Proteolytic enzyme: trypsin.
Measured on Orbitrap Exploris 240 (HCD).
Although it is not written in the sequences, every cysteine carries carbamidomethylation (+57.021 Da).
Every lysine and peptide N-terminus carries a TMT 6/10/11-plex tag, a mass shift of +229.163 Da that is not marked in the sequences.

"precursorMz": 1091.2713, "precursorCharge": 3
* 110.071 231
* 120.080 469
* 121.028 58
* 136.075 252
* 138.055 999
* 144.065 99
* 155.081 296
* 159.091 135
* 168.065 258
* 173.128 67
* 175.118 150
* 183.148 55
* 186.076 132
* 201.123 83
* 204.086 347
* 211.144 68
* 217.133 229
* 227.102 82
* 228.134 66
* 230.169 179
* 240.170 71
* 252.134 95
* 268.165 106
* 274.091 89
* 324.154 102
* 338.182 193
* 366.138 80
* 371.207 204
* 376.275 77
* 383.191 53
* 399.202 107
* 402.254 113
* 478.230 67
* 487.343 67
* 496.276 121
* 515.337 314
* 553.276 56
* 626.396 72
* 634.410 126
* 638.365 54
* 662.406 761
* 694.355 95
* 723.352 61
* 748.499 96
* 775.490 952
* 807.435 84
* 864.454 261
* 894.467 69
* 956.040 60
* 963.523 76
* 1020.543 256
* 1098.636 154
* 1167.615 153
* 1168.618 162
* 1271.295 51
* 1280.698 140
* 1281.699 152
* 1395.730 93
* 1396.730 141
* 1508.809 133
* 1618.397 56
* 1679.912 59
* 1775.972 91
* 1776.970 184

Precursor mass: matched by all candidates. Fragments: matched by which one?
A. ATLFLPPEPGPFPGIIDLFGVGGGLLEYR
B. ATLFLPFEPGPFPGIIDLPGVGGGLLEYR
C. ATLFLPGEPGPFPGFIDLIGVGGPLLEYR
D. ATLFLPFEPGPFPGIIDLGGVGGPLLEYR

Result: A, ATLFLPPEPGPFPGIIDLFGVGGGLLEYR. Matches (b and y ions) = 16 for A, 10 for B, 6 for C and 6 for D.

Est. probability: 0.99
Fragment annotation:
m/z 775.490: b5
m/z 662.406: b4
m/z 120.080: immonium F
m/z 515.337: b3
m/z 155.081: internal PG
m/z 864.454: y8
m/z 1020.543: y10
m/z 136.075: immonium Y
m/z 338.182: y2
m/z 1776.970: y17 iso1
m/z 230.169: whole tag
m/z 1168.618: y11 iso1
m/z 1098.636: b8
m/z 1167.615: y11
m/z 1281.699: y12 iso1
m/z 175.118: y1
m/z 1396.730: y13 iso1
m/z 1280.698: y12
m/z 1508.809: y14
m/z 634.410: a4
m/z 496.276: internal PGIID
m/z 402.254: b2
m/z 399.202: internal PGPF
m/z 268.165: internal PGI
m/z 324.154: internal PPE
m/z 252.134: internal PGP
m/z 1395.730: y13
m/z 1775.972: y17
m/z 807.435: y7
m/z 227.102: internal PE
m/z 963.523: y9
m/z 211.144: internal LP
m/z 487.343: a3
m/z 478.230: internal PPEPG
m/z 228.134: internal GGL
m/z 553.276: internal PGPFPG
m/z 183.148: internal LP-CO